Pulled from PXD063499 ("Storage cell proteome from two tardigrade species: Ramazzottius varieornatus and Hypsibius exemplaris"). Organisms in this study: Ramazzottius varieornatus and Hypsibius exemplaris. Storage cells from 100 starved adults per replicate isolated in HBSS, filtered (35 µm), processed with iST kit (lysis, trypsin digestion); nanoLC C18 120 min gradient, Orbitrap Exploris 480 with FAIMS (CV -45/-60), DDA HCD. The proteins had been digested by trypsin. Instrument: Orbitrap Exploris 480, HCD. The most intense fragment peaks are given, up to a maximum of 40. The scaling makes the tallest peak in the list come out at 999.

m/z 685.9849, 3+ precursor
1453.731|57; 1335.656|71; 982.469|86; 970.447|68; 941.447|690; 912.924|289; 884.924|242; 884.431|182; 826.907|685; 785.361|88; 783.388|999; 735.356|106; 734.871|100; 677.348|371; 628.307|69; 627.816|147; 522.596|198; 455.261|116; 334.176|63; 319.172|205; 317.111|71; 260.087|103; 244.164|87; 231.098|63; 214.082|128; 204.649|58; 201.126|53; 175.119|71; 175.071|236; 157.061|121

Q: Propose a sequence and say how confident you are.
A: SSGGN[Deamidated]SPDVVVRDFGFDSGR (almost certain, 99%)

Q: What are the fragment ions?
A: 157.061: b2-H2O, 175.071: b2, 175.119: y1, 214.082: b3-H2O, 260.087: GN[Deamidated]S internal, 317.111: SGGN[Deamidated] internal, 319.172: y3, 627.816: y11++, 677.348: y12++, 734.871: y13++, 783.388: y14++, 785.361: y7, 826.907: y15++, 884.431: y16++, 884.924: y16++ M+1, 912.924: b18++, 941.447: y18++, 1335.656: y12-H2O

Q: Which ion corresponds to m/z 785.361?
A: The peak at m/z 785.361 comes from y7, that is, the last 7 residues (FGFDSGR), charge 1+.

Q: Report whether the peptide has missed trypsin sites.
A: 1: after R12.

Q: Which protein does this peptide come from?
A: Metalloendopeptidase (RvY_04440-1, A0A1D1UYF1, Ramazzottius varieornatus), residues 21 to 40.